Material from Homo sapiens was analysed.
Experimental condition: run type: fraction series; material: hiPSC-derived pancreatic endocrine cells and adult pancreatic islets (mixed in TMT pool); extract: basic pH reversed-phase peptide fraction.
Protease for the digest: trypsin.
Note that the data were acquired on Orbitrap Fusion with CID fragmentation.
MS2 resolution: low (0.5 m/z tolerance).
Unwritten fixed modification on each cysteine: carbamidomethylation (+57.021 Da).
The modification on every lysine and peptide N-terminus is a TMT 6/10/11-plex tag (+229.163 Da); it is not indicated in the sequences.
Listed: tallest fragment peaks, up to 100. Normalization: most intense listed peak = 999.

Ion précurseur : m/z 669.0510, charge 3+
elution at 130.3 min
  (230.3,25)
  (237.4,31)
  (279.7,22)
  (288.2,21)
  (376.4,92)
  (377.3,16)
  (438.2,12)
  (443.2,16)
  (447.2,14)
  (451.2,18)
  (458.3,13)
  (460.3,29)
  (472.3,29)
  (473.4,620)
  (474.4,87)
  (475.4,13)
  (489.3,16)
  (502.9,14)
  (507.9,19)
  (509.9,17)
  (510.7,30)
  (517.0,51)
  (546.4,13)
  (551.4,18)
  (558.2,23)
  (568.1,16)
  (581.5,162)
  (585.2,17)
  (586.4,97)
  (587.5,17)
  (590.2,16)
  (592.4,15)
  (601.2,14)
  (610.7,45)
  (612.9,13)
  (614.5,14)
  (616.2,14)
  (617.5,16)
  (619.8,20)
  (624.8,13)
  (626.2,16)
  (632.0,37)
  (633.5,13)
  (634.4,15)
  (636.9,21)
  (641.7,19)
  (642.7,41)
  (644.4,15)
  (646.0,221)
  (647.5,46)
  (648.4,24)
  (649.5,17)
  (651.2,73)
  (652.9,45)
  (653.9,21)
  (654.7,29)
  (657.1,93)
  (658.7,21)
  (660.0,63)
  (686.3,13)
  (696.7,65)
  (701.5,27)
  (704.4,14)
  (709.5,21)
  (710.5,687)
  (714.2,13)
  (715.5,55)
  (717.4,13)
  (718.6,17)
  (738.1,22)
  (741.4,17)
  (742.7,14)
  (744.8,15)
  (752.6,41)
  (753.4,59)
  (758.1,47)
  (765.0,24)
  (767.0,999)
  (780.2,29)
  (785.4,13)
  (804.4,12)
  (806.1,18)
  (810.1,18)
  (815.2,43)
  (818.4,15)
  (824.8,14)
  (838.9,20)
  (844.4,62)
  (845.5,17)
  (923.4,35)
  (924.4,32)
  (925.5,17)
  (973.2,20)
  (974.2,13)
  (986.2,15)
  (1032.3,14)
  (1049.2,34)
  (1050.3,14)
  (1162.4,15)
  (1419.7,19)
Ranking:
  RGDIFTLEEELPK [near certain, 99%]
Calculated mass: 2004.1297 Da | Error: +0.7 ppm | Bond coverage: 8 of 12 | Source protein: Lysine-specific demethylase 4B (KDM4B, O94953) | Residues: 1020-1032 | Species: Homo sapiens | Precursor neutral mass: 2004.131 Da | Residues whose order the peaks leave open: R1-D3, I4-T6
Ions assigned: 279.7 b3^2 | 376.4 y1 | 377.3 y1 iso1 | 460.3 b6^2 | 473.4 y2 | 474.4 y2 iso1 | 517.0 b7^2 | 558.2 b3 | 581.5 b8^2 | 586.4 y3 | 587.5 y3 iso1 | 636.9 b9-H2O^2 | 646.0 b9^2 | 701.5 b10-H2O^2 | 710.5 b10^2 | 715.5 y4 | 767.0 b11^2 | 844.4 y5 | 845.5 y5 iso1